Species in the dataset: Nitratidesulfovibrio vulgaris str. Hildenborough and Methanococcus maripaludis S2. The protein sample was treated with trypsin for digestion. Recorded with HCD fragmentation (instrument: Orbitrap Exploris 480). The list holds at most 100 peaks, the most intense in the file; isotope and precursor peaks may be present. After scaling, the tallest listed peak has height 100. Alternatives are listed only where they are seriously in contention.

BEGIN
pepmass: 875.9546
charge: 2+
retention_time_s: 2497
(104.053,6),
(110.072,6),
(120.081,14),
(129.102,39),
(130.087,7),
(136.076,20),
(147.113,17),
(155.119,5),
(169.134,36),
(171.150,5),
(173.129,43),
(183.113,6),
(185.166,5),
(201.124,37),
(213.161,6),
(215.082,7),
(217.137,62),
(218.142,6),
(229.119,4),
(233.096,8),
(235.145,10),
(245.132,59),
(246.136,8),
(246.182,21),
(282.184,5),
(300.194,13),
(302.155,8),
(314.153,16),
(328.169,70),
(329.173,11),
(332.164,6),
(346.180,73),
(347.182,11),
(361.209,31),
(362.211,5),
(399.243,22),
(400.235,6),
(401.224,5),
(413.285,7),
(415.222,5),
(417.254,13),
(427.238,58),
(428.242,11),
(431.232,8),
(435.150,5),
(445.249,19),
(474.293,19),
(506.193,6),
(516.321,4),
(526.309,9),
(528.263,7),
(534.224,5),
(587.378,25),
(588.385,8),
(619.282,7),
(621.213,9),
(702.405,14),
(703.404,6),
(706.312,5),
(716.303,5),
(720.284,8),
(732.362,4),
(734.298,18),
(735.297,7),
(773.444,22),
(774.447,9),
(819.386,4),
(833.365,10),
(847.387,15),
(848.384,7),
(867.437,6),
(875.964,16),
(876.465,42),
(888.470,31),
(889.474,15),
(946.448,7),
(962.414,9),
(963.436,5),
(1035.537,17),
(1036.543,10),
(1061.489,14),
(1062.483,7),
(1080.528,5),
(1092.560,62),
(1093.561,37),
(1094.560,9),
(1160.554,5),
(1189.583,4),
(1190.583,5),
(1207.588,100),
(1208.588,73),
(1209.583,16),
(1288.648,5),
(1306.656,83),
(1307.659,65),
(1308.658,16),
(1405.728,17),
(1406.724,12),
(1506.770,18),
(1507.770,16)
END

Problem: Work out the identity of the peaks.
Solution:
147.113  y1
246.182  y2
361.209  y3
474.293  y4
587.378  y5
702.405  y6
773.444  y7
888.470  y8
1035.537  y9
1092.560  y10
1207.588  y11
1306.656  y12
1405.728  y13
1506.770  y14
245.132  b2
346.180  b3
445.249  b4
129.102  y1-H2O
130.087  y1-NH3
1189.583  y11-H2O
1288.648  y12-H2O
328.169  b3-H2O
427.238  b4-H2O
526.309  b5-H2O
217.137  a2
417.254  a4
867.437  parent-NH3²⁺
173.129  int(TV-CO)
183.113  int(TV-H2O)
201.124  int(TV)
229.119  int(DL)
233.096  int(MT)
282.184  int(TVV-H2O)
300.194  int(TVV)
314.153  int(MTV-H2O)
332.164  int(MTV)
415.222  int(TVVD)
431.232  int(MTVV)
435.150  int(DGFD)
104.053  M immonium
120.081  F immonium
218.142  a2+i
246.136  b2+i
329.173  b3-H2O+i
347.182  b3+i
362.211  y3+i
428.242  b4-H2O+i
588.385  y5+i
703.404  y6+i
774.447  y7+i
889.474  y8+i
1036.543  y9+i
1093.561  y10+i
1094.560  y10+2i
1190.583  y11-H2O+i
1208.588  y11+i
1209.583  y11+2i
1307.659  y12+i
1308.658  y12+2i
1406.724  y13+i
1507.770  y14+i

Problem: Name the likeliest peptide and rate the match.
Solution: LMTVVDGFDADLIDVK, 0.99

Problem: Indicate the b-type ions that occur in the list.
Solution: b2, b3 and b4.

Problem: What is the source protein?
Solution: Protein translation factor SUI1 homolog (MMP1406, Q6LXE5, Methanococcus maripaludis), residues 39 to 54.